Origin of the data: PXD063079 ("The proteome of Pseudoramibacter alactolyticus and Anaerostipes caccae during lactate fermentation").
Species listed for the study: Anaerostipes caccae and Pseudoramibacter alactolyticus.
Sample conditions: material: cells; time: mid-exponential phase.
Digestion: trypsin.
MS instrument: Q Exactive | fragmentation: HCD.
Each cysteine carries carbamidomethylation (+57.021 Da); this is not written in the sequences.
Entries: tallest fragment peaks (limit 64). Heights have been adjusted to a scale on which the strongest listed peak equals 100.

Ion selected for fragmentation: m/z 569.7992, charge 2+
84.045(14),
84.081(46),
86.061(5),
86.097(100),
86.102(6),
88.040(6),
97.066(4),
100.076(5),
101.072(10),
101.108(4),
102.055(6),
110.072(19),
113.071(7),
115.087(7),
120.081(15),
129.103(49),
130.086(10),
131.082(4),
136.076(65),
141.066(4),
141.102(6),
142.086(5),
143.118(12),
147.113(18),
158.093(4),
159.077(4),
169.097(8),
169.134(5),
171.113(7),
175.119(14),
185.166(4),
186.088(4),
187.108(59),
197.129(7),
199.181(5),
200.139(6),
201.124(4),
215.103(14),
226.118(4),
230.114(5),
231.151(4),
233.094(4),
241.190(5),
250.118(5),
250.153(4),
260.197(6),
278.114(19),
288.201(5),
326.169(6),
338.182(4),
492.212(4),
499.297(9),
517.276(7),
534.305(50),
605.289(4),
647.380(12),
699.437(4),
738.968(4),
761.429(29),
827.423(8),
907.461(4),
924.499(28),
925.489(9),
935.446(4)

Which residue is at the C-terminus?
R, arginine.

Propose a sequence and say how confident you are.
#1 DVYNLPVYR [near certain, 99%]

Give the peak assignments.
86.097 [imm(L/I)] | 136.076 [imm(Y)] | 187.108 [a2] | 534.305 [y4] | 761.429 [y6] | 924.499 [y7] | 278.114 [int(YN)] | 215.103 [b2] | 175.119 [y1] | 647.380 [y5] | 197.129 [int(PV)] | 517.276 [y4-NH3] | 88.040 [a1] | 169.134 [int(PV-CO)] | 250.118 [int(YN-CO)] | 605.289 [b5] | 907.461 [y7-NH3] | 338.182 [y2] | 492.212 [b4] | 158.093 [y1-NH3]

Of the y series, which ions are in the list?
y1, y2, y4, y5, y6 and y7.

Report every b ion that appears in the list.
b2, b4 and b5.

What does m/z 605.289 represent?
Ion: b5. m/z: 605.289. Corresponds to the first 5 residues (DVYNL), charge 1+.

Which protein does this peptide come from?
Phosphoribosylformylglycinamidine synthase (ANACAC_00434, B0MA60, Anaerostipes caccae), residues 832 to 840.